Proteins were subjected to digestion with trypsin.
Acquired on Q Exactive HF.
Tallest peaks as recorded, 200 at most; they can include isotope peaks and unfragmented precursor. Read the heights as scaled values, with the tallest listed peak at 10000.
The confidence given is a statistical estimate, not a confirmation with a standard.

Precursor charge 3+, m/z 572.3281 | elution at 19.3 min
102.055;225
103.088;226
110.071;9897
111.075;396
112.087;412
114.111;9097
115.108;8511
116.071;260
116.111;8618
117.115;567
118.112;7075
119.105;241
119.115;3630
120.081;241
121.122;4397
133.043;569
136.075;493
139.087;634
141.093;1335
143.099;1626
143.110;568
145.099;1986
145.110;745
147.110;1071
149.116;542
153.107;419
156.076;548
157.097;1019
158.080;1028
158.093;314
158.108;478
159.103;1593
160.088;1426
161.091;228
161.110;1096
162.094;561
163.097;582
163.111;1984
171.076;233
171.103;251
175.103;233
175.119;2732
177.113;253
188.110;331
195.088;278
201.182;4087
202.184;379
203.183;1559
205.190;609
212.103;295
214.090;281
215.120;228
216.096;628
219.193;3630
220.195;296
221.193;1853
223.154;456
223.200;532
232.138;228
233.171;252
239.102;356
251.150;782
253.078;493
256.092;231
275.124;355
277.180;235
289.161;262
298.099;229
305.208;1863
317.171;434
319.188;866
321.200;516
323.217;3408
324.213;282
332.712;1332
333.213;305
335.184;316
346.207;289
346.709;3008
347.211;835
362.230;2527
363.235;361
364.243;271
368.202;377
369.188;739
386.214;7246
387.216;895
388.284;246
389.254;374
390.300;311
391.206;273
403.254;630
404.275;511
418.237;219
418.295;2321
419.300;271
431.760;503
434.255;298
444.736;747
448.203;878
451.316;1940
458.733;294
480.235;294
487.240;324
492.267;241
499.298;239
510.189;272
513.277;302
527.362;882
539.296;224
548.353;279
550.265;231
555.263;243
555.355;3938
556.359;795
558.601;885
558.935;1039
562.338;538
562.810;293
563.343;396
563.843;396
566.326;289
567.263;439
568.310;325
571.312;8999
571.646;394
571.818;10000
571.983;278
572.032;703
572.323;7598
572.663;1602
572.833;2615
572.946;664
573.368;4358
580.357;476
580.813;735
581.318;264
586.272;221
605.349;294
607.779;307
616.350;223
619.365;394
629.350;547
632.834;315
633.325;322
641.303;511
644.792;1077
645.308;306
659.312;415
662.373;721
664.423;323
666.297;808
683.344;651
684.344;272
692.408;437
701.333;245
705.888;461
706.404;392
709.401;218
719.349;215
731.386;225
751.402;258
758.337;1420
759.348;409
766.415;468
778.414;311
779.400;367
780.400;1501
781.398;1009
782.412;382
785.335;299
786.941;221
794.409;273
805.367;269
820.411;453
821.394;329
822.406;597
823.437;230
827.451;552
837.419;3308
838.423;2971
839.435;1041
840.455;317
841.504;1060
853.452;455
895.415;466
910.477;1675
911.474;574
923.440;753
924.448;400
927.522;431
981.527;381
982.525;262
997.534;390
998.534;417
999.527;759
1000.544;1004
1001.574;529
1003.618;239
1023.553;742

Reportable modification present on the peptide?
The answer is yes: an iTRAQ 8-plex tag on the N-terminus and an iTRAQ 8-plex tag on K10.

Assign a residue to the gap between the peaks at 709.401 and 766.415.
The peaks are 57.014 apart, matching glycine (G) with residue mass 57.021.

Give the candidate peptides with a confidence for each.
[+304.2054]-IHHLGSGEEK[+304.2054]
Match confidence: almost certain, 99%
Lower-ranked matches: none close

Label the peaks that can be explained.
102.055 = imm E | 110.071 = imm H | 111.075 = imm H M+1 | 114.111 = reporter | 115.108 = reporter | 116.111 = reporter | 117.115 = reporter | 118.112 = reporter | 119.105 = reporter | 119.115 = reporter | 121.122 = reporter | 346.709 = b3++ | 347.211 = b3++ M+1 | 390.300 = a1 | 403.254 = b4++ | 418.295 = b1 | 419.300 = b1 M+1 | 431.760 = b5++ | 451.316 = y1 | 527.362 = a2 | 555.355 = b2 | 556.359 = b2 M+1 | 562.338 = y2-H2O | 563.343 = y2-H2O M+1 | 566.326 = parent-H2O+++ | 568.310 = b8++ | 572.323 = parent+++ | 580.357 = y2 | 580.813 = y8++ | 581.318 = y8++ M+1 | 632.834 = b9++ | 664.423 = a3 | 692.408 = b3 | 709.401 = y3 | 766.415 = y4 | 853.452 = y5 | 910.477 = y6 | 911.474 = y6 M+1 | 1023.553 = y7

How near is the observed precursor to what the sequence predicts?
The deviation from the calculated m/z of 572.3281 is +0.1 ppm.